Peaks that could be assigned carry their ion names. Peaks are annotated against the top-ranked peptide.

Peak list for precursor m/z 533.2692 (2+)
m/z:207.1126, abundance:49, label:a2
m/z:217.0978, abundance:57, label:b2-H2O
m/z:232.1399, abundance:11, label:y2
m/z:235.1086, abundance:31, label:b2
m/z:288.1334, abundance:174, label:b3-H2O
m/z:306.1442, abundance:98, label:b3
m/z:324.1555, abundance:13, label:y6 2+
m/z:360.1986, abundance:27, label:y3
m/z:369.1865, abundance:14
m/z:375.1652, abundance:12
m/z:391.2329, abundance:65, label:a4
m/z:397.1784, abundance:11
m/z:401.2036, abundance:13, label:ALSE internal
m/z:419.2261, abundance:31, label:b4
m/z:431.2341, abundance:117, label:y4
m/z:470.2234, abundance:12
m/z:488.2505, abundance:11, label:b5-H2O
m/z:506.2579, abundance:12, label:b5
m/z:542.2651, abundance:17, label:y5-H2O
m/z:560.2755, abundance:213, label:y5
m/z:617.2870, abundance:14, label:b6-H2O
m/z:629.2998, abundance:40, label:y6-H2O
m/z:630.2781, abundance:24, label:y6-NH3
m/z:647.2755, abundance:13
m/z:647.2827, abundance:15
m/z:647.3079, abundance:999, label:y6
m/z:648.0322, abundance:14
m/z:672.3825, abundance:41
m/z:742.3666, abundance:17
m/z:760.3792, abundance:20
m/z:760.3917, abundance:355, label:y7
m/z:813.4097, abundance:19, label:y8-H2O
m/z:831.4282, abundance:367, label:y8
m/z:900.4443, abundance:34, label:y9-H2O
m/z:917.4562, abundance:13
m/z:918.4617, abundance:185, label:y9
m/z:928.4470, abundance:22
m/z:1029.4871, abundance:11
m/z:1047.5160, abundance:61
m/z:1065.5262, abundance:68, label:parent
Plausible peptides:
- FSALSEAQGR (prob. 0.99)
Calculated monoisotopic mass: 1064.5251 Da
Measured neutral mass: 1064.524 Da
Residues the ladder does not order: G9-R10

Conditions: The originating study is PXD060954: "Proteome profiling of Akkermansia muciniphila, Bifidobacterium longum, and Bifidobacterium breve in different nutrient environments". The origin of the sample is Akkermansia muciniphila ATCC BAA-835. Sample conditions: strain: ATCC BAA-835; treatment: monoculture; medium: BHI base medium; material: cell pellet; time: 24 h. Digestion was done with trypsin. The instrument in this experiment was timsTOF Pro.